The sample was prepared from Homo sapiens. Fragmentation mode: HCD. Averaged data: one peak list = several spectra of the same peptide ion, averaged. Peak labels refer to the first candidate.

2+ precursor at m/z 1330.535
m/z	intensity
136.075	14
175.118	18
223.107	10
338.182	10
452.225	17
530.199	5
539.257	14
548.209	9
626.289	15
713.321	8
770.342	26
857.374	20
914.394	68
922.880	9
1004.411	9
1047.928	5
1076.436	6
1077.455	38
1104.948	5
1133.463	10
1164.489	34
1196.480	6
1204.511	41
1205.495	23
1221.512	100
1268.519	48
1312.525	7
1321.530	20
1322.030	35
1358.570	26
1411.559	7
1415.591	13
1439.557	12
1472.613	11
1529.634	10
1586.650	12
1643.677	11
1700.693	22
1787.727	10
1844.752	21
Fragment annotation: 175.118 y1 | 338.182 y2 | 452.225 y4 | 539.257 y5 | 626.289 y6 | 713.321 y7 | 770.342 y8 | 857.374 y9 | 914.394 y10 | 1077.455 y11 | 1164.489 y12 | 1221.512 y13 | 1358.570 y14 | 1415.591 y15 | 1472.613 y16 | 1529.634 y17 | 1586.650 y18 | 1643.677 y19 | 1700.693 y20 | 1787.727 y21 | 1844.752 y22 | 922.880 y22^2 | 1004.411 y23^2 | 1047.928 y24^2 | 1076.436 y25^2 | 1205.495 y29^2 | 1439.557 b18 | 1196.480 y29-H2O^2 | 548.209 b7-H2O | 223.107 a2 | 1411.559 a18 | 1321.530 parent-H2O^2 | 1322.030 parent-NH3^2 | 136.075 immonium Y
Likeliest peptide: SYGSGGGSYGSGGGGGGHGSYGSGSSSGGYR [99%]
Mods: none
Molecular formula: C107H150N36O45
Theoretical neutral mass: 2659.0556 Da
Share of listed intensity explained: 85%
Bond coverage: 25 of 30